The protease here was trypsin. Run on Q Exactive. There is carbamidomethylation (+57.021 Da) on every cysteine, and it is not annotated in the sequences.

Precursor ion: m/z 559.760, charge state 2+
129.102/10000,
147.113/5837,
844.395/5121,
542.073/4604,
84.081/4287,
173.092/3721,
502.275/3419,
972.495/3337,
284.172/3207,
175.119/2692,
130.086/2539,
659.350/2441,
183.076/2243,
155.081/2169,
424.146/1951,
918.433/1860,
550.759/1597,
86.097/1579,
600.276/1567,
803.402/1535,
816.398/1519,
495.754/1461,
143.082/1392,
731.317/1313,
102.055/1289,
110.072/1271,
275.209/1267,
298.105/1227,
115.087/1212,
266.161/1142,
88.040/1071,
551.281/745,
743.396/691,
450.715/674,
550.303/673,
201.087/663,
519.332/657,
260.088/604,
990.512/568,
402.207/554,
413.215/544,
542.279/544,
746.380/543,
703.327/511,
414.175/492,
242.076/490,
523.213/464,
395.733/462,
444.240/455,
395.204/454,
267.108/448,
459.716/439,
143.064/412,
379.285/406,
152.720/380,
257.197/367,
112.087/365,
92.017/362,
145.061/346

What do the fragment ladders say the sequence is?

The uncharged mass of the precursor at m/z 559.760 (2+) is 1117.505 Da.

The y series goes from the C-terminus, and its starting value is water plus a proton (19.018):
y1 147.113: +128.095 = K
y2 284.172: +137.059 = H
y3 413.215: +129.043 = E
y5 659.350: +246.135 = a gap (could be F + V, in either order)
y6 746.380: +87.030 = S
y7 803.402: +57.022 = G
y8 918.433: +115.031 = D
MH+ minus the last y ion: 200.08 = a gap (could be A + E, in either order)

These singly charged ions give only part of the sequence: {200.08}DGS{246.135}EHK.

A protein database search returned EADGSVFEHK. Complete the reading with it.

The gap of 200.08 is EA, calculated 200.080.
The gap of 246.135 is VF, calculated 246.137.
The whole peptide comes to 1117.504 Da, against 1117.505 measured.

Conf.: almost certain
Peak annotations: 84.081 [imm K-NH3] | 88.040 [imm D] | 102.055 [a1] | 110.072 [imm H] | 129.102 [y1-H2O] | 130.086 [y1-NH3] | 147.113 [y1] | 173.092 [a2] | 183.076 [b2-H2O] | 201.087 [b2] | 242.076 [DGS-H2O internal] | 260.088 [DGS internal] | 266.161 [y2-H2O] | 284.172 [y2] | 298.105 [b3-H2O] | 395.204 [y3-H2O] | 402.207 [y7^2+] | 413.215 [y3] | 414.175 [FEH internal] | 450.715 [y8-H2O^2+] | 459.716 [y8^2+] | 542.279 [y4-H2O] | 550.759 [parent-H2O^2+] | 659.350 [y5] | 746.380 [y6] | 803.402 [y7] | 918.433 [y8]